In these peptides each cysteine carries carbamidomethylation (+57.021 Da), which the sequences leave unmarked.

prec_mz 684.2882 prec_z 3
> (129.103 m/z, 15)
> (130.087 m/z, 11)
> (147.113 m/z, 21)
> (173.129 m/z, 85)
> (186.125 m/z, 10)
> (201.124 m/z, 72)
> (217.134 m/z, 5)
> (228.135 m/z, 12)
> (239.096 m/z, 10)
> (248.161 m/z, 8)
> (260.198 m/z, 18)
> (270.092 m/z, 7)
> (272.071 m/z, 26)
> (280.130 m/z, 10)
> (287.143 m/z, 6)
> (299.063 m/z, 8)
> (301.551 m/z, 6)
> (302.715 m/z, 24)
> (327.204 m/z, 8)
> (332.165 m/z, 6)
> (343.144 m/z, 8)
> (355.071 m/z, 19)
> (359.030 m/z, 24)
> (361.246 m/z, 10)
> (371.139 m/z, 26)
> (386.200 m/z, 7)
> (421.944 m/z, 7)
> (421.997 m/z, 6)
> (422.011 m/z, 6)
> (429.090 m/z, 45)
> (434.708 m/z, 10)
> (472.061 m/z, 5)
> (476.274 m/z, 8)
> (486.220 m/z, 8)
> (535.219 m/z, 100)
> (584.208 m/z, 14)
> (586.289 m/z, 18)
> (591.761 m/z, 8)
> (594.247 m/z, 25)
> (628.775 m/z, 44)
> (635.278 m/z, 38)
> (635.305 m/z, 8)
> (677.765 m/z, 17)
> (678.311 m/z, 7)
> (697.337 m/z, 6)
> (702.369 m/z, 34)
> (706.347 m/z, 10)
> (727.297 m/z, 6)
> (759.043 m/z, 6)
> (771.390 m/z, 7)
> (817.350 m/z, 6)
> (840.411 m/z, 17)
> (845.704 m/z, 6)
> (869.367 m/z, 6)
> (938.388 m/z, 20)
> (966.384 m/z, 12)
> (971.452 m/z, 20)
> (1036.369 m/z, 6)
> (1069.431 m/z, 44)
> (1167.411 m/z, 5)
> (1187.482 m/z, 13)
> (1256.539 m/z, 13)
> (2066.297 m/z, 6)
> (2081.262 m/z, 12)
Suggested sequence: (-17.03)-QCVINVPS(+79.97)LCGMDHTEK - 90%
Modifications: cyclisation to pyroglutamate on the N-terminus and phosphorylation on S8; Elemental formula: C81H132N23O31PS3; Backbone bonds with an ion: 6 of 16; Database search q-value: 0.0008; Species: Homo sapiens; Neutral mass: 2049.843 Da; Order taken from the database: Q1-C2, I4-N5, P7-C10, G11-E16
Peak labels:
> (129.103 m/z, 15) [y1-18]
> (130.087 m/z, 11) [y1-17]
> (147.113 m/z, 21) [y1]
> (173.129 m/z, 85) [?]
> (186.125 m/z, 10) [?]
> (201.124 m/z, 72) [?]
> (217.134 m/z, 5) [?]
> (228.135 m/z, 12) [?]
> (239.096 m/z, 10) [?]
> (248.161 m/z, 8) [?]
> (260.198 m/z, 18) [?]
> (270.092 m/z, 7) [?]
> (272.071 m/z, 26) [b2]
> (280.130 m/z, 10) [?]
> (287.143 m/z, 6) [?]
> (299.063 m/z, 8) [?]
> (301.551 m/z, 6) [?]
> (302.715 m/z, 24) [?]
> (327.204 m/z, 8) [?]
> (332.165 m/z, 6) [?]
> (343.144 m/z, 8) [a3]
> (355.071 m/z, 19) [?]
> (359.030 m/z, 24) [?]
> (361.246 m/z, 10) [?]
> (371.139 m/z, 26) [b3]
> (386.200 m/z, 7) [?]
> (421.944 m/z, 7) [?]
> (421.997 m/z, 6) [?]
> (422.011 m/z, 6) [?]
> (429.090 m/z, 45) [?]
> (434.708 m/z, 10) [?]
> (472.061 m/z, 5) [?]
> (476.274 m/z, 8) [?]
> (486.220 m/z, 8) [?]
> (535.219 m/z, 100) [?]
> (584.208 m/z, 14) [?]
> (586.289 m/z, 18) [?]
> (591.761 m/z, 8) [?]
> (594.247 m/z, 25) [?]
> (628.775 m/z, 44) [y11-98^2+]
> (635.278 m/z, 38) [?]
> (635.305 m/z, 8) [?]
> (677.765 m/z, 17) [y11^2+]
> (678.311 m/z, 7) [y12-98^2+]
> (697.337 m/z, 6) [b6]
> (702.369 m/z, 34) [?]
> (706.347 m/z, 10) [?]
> (727.297 m/z, 6) [y12^2+]
> (759.043 m/z, 6) [?]
> (771.390 m/z, 7) [?]
> (817.350 m/z, 6) [y7]
> (840.411 m/z, 17) [?]
> (845.704 m/z, 6) [?]
> (869.367 m/z, 6) [?]
> (938.388 m/z, 20) [?]
> (966.384 m/z, 12) [?]
> (971.452 m/z, 20) [?]
> (1036.369 m/z, 6) [?]
> (1069.431 m/z, 44) [?]
> (1167.411 m/z, 5) [?]
> (1187.482 m/z, 13) [?]
> (1256.539 m/z, 13) [y11-98]
> (2066.297 m/z, 6) [?]
> (2081.262 m/z, 12) [?]

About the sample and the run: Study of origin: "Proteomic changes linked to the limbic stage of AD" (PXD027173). Biological source: Homo sapiens. Experimental condition: material: brain tissue, perirhinal cortex; clinical group: Alzheimer's disease (Braak stage III-IV); extract: Fe(III)-IMAC phosphopeptide enrichment. Peptides were produced with trypsin as the protease. The measurements used Q Exactive HF as the mass spectrometer and HCD for fragmentation.